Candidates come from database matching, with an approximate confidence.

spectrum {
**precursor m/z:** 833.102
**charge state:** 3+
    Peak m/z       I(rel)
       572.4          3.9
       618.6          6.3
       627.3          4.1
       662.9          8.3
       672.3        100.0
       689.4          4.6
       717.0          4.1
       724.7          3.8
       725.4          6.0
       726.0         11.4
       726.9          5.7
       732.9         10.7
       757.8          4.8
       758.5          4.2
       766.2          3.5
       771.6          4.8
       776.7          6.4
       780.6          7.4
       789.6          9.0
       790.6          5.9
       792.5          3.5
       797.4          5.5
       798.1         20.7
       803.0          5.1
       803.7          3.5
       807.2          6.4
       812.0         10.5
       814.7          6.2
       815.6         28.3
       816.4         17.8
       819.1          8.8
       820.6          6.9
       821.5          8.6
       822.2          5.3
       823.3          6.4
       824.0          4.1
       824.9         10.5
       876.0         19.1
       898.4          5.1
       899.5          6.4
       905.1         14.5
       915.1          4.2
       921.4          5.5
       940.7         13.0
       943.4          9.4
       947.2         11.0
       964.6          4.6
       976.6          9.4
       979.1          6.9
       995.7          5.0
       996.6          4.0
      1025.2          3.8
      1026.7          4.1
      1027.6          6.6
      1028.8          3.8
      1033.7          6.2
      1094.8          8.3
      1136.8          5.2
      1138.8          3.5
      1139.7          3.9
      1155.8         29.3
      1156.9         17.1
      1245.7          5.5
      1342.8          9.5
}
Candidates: no peptide assigned

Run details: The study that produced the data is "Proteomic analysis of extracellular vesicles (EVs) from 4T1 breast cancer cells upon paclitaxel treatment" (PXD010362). Source organism: Mus musculus. The study asks how chemotherapy changes the protein cargo of extracellular vesicles released by mouse 4T1 breast cancer cells. Cells were treated for 72 h with paclitaxel or its vehicle, cremophor, and EVs were isolated by ultracentrifugation for proteomics. Two acquisition batches each hold paired paclitaxel and vehicle samples. Sample conditions: strain: 4T1; material: extracellular vesicles; treatment: paclitaxel; time: 72 h; medium: EV-depleted medium with 5% FBS. Which instrument? LTQ Orbitrap Elite. Fragment m/z values are accurate only to about 0.5.